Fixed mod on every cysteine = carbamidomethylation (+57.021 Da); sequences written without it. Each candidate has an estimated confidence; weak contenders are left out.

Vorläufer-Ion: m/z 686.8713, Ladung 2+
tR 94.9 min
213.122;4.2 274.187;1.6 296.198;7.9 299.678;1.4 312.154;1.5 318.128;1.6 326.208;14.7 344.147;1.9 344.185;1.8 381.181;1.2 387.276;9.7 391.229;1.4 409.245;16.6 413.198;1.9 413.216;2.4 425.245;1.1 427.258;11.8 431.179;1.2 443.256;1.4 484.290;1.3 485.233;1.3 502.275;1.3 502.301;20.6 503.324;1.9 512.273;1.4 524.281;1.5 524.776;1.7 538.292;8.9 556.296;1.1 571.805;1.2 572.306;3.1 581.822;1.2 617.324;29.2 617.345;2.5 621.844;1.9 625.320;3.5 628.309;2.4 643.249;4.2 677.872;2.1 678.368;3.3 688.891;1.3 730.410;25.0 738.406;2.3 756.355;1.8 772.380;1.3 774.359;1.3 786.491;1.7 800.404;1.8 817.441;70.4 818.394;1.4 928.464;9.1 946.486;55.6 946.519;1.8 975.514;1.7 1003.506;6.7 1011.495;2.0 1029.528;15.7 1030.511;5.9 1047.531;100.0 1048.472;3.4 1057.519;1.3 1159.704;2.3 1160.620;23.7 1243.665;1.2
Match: [Acetyl]-AVITESIDDLVR
Posterior probability: 0.99
Formula: C59H101N15O22
Calculated monoisotopic mass: 1371.7246 Da
Precursor mass error: +2.5 ppm
Intensity explained: 86%
Bond coverage: 9 of 11
Neutral mass: 1371.728 Da
Stretches of unproven order: A1-V2, V11-R12
Explained peaks: b2 213.122, y2 274.187, int. TES 318.128, b3 326.208, int. IDD 344.147, y3 387.276, b4-H2O 409.245, b4 427.258, int. SIDD 431.179, y4-H2O 484.290, y4 502.301, b5-H2O 538.292, b5 556.296, y10-H2O^2 571.805, y10-NH3^2 572.306, y5 617.324, y11-NH3^2 621.844, b6-H2O 625.320, precursor-H2O^2 677.872, precursor-NH3^2 678.368, y6 730.410, b7-H2O 738.406, y7-NH3 800.404, y7 817.441, y8-H2O 928.464, y8 946.486, y9-H2O 1029.528, y9-NH3 1030.511, y9 1047.531, y10 1160.620

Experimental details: In terms of species, the sample is from Adineta vaga. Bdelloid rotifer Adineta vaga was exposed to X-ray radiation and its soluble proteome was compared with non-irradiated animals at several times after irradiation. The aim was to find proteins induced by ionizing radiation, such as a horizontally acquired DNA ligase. The sample: material: whole animal soluble protein extract. Cleavage enzyme: trypsin. Source instrument: timsTOF Pro.